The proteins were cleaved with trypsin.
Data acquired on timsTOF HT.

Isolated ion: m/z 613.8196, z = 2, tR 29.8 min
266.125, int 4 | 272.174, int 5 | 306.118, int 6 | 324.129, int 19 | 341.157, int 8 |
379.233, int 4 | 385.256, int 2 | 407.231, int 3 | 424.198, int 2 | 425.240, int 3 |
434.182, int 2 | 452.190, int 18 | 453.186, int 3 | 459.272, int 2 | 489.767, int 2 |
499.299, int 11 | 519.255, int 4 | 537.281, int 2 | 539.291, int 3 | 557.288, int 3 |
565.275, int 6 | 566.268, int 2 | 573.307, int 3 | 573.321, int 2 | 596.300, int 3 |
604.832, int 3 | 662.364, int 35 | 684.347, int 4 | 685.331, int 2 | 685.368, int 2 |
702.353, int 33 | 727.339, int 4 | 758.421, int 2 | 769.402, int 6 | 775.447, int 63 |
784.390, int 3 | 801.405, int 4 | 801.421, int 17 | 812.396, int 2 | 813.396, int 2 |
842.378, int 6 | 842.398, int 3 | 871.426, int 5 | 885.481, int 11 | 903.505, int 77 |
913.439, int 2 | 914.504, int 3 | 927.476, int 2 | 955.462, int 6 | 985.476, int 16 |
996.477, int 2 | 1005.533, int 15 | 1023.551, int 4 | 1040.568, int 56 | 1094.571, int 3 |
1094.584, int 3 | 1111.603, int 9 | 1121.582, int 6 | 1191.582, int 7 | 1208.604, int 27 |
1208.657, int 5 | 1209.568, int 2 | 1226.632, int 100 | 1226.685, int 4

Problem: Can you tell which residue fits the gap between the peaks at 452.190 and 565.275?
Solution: For a gap of 113.085, the match is leucine or isoleucine (L/I), with residue mass 113.084.

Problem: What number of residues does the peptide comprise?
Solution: It has 10 residues.

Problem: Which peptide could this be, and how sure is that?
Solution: DAHQLYNIPR
Match confidence: 99%

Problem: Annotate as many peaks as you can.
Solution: p (1226.63), y7 (903.51), y6 (775.45), y8 (1040.57), y5 (662.36), b3 (324.13), b4 (452.19), y4 (499.30), y9 (1111.60), b5 (565.28), b3-H2O (306.12), b7 (842.38), b8 (955.46), y2 (272.17), int. HQ (266.13), int. QLYN (519.26), y8-NH3 (1023.55), y9-NH3 (1094.57), a5 (537.28), y3 (385.26), y6-NH3 (758.42), a4 (424.20), a8 (927.48), b4-H2O (434.18)